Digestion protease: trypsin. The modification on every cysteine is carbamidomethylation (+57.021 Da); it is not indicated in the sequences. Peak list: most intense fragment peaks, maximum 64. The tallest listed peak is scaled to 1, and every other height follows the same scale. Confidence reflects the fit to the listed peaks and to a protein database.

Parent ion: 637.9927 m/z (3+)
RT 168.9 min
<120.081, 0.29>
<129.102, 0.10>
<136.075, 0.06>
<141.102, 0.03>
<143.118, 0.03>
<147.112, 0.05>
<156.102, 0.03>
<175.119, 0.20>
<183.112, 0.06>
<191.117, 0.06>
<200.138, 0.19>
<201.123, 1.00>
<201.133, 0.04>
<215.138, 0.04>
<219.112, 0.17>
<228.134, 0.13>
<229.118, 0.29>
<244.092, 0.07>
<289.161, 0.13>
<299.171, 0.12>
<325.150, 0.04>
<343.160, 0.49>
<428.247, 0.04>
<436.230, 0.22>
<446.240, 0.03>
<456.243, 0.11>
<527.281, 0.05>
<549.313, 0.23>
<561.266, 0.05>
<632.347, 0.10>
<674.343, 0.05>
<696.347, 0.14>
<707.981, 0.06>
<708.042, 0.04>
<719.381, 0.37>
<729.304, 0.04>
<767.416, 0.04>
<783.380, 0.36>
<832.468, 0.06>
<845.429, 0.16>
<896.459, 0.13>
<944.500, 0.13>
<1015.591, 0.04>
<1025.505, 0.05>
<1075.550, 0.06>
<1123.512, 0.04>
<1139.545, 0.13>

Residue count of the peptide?
The peptide is 16 residues long.

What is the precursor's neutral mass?
That works out to 1910.956 Da: (m/z − 1.00728) × 3.

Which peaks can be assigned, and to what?
* 175.119 = y1
* 289.161 = y2
* 436.230 = y3
* 549.313 = y4
* 696.347 = y5
* 783.380 = y6
* 896.459 = y7
* 1025.505 = y8
* 1139.545 = y9
* 229.118 = b2
* 343.160 = b3
* 456.243 = b4
* 527.281 = b5
* 674.343 = b6
* 632.347 = y5-64
* 719.381 = y6-64
* 832.468 = y7-64
* 1075.550 = y9-64
* 325.150 = b3-18
* 201.123 = a2
* 428.247 = a4
* 191.117 = internal-AF-28
* 200.138 = internal-IN-28
* 219.112 = internal-AF
* 228.134 = internal-IN
* 244.092 = internal-NE
* 299.171 = internal-NIA
* 446.240 = internal-NIAF
* 120.081 = immonium F

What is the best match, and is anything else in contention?
* DINIAFVNELSM[Oxidation]IFNR (high)

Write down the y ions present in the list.
y1, y2, y3, y4, y5, y6, y7, y8 and y9.